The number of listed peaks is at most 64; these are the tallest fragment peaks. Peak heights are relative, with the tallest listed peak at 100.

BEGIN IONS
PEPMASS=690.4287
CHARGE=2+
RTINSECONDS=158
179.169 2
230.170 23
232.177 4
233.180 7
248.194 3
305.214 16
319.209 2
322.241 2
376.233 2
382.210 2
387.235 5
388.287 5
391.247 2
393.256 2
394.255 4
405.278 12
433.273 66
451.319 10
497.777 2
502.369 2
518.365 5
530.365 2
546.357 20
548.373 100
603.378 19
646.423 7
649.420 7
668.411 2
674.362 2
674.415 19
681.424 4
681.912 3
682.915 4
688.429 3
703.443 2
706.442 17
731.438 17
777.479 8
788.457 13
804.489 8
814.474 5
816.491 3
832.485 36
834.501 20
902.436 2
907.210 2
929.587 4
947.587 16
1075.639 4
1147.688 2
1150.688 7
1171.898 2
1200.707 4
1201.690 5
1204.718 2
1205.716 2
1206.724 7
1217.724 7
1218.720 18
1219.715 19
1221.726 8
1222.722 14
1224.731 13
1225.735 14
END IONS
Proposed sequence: [TMTpro]-QLGAGTPK[TMTpro] [99%]
Mods: a TMTpro tag on the N-terminus and a TMTpro tag on K8; Chemical formula: C49[13C]14H108N12[15N]4O17; Error: -0.1 ppm; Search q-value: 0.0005; Species: Homo sapiens; Order not fixed by the main ion series: none
Assigned peaks: intact tag = 305.21; a1 = 405.28; b1 = 433.27; y1 = 451.32; a2 = 518.37; y2-H2O = 530.37; b2 = 546.36; y2 = 548.37; b3 = 603.38; a4 = 646.42; y3 = 649.42; b4 = 674.42; precursor-H2O^2+ = 681.42; precursor-NH3^2+ = 681.91; y4-H2O = 688.43; a5 = 703.44; y4 = 706.44; b5 = 731.44; y5 = 777.48; a6 = 804.49; b6-H2O = 814.47; y6-H2O = 816.49; b6 = 832.49; y6 = 834.50; y7 = 947.59

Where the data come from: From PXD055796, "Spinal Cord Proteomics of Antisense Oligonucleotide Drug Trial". The biological source of the sample is Homo sapiens. Recorded for this sample: run type: fraction series; material: spinal cord tissue; extract: high-pH reversed-phase peptide fraction; fraction: 06. Proteins were digested with trypsin. Mass spectrometer: Orbitrap Astral. Fragmentation method: HCD.